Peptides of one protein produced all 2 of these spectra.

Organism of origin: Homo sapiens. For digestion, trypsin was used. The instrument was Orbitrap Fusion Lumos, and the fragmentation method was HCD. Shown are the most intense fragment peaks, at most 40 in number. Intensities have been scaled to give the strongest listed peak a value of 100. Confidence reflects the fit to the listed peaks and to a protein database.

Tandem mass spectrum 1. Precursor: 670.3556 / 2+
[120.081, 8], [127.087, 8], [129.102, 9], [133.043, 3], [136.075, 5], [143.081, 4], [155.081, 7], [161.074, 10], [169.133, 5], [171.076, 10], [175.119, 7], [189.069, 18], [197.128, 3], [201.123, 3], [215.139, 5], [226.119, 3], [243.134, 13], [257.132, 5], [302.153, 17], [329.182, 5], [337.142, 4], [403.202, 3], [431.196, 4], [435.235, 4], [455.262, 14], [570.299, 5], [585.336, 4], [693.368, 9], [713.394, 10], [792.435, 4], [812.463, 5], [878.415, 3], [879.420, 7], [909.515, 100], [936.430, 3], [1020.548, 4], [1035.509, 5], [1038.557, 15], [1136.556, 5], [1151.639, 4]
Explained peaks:
  585.336 y5
  713.394 y6 +Q
  812.463 y7 +V
  909.515 y8 +P
  455.262 y8^2
  1038.557 y9 +E
  1151.639 y10 +L
  189.069 b2 +GM
  302.153 b3 +L
  431.196 b4 +E
  1020.548 y9-H2O
  161.074 a2
  403.202 a4
  169.133 int. PV-CO
  197.128 int. PV
  215.139 int. LE-CO
  243.134 int. LE
  693.368 int. PVQRPD
Leading candidate: GMLEPVQRPDVV [almost certain]

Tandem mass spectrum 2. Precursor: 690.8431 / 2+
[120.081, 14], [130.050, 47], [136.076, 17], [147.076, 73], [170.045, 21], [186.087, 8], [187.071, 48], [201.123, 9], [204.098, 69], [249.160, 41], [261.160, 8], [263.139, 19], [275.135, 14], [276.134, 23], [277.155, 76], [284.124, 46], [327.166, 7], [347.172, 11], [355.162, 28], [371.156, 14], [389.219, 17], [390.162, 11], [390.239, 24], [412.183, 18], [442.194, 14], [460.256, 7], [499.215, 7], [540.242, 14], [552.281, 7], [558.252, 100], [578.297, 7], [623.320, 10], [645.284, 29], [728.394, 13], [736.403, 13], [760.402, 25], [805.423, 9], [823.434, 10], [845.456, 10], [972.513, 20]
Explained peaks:
  147.076 y1 +Q
  204.098 y2 +G
  275.135 y3 +A
  390.162 y4 +D
  558.252 y6 +PA
  645.284 y7 +S
  277.155 b2 +LY
  390.239 b3 +I
  736.403 b6 +FQA
  823.434 b7 +S
  130.050 y1-NH3
  186.087 y2-H2O
  187.071 y2-NH3
  540.242 y6-H2O
  805.423 b7-H2O
  249.160 a2
  261.160 int. IF
  276.134 int. FQ
  284.124 int. PAD
  327.166 int. ASPA
  347.172 int. FQA
  355.162 int. PADA
  371.156 int. SPAD
  389.219 int. IFQ
  412.183 int. PADAG
  460.256 int. IFQA
  552.281 int. YIFQ
  120.081 immonium F
  136.076 immonium Y
Leading candidate: LYIFQASPADAGQ [almost certain]

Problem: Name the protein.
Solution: Basement membrane-specific heparan sulfate proteoglycan core protein (HSPG2, P98160).